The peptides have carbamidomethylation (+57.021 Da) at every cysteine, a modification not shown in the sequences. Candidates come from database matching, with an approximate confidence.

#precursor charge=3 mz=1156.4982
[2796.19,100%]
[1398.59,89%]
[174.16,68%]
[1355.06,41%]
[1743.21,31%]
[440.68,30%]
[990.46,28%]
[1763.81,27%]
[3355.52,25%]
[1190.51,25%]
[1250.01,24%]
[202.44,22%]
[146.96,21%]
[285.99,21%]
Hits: {"AATGEEISAEELGGADLHCGESGVTDYYAHN[Deamidated]DK": 0.40}
Neutral mass: 3466.473 Da
Peak annotations: 1190.51 (y22(2+)); 1355.06 (y25(2+)); 2796.19 (y26); 1398.59 (y26(2+))

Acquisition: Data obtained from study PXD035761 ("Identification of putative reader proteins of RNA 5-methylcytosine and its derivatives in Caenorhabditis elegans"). Origin (species): Caenorhabditis elegans. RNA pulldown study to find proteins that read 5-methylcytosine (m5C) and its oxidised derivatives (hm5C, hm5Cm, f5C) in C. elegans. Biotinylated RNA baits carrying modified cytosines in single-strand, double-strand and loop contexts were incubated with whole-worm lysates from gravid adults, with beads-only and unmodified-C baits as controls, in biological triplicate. The sample: material: whole worm lysate, RNA bait pulldown; time: gravid adult; medium: NGM plates with E. coli HB101. Protein digestion was performed with trypsin. Measured on Q Exactive. The software merged each recognised isotope cluster into one peak at charge 1.